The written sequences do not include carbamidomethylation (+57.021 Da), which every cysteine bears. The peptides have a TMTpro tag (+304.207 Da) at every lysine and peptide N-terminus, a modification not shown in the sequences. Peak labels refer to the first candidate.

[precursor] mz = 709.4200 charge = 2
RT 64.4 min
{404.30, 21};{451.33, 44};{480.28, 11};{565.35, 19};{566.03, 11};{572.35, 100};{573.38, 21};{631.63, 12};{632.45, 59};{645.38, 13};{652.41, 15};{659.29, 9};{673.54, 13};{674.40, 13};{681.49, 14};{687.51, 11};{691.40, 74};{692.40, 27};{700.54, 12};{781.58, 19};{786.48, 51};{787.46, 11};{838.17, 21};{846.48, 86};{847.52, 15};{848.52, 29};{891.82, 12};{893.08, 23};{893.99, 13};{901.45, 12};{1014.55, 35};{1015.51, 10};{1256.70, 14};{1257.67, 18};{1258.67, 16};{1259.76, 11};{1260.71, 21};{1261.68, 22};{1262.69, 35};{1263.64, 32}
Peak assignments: 572.35 (y(5)), 687.51 (y(6) +D), 786.48 (y(7) +V), 901.45 (y(8) +D), 451.33 (y(8)(2+)), 1014.55 (y(9) +L), 404.30 (b(1) +V), 632.45 (b(3) +LD), 846.48 (b(5) +VD), 700.54 (precursor-H2O(2+)), 573.38 (y(5) M+1), 787.46 (y(7) M+1), 847.52 (b(5) M+1), 1015.51 (y(9) M+1)
Sequences that fit:
1. VLDVDLQGVR [0.99]
Mass error: -0.5 ppm
Cleavages seen: 5 of 9
Observed mass: 1416.825 Da
Specificity: one end was not made by the enzyme
Residues whose order the peaks leave open: L6-R10

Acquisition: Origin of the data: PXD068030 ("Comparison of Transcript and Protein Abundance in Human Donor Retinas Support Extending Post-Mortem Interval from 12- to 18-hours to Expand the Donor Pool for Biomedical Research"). Species sampled: Homo sapiens. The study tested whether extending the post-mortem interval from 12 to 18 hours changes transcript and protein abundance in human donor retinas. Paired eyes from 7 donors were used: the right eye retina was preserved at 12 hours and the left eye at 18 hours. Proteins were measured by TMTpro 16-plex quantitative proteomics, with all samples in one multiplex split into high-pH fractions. Sample conditions: material: retina (macular punch inferior to fovea); mixed in multiplex: post-mortem interval 12 h and 18 h, 7 donors; fraction: high pH fraction 23% acetonitrile. Peptides were generated by digestion with trypsin. The mass spectrometer used was Orbitrap Eclipse, with CID as the fragmentation method. Low-resolution MS/MS; allow 0.5 m/z on fragment masses.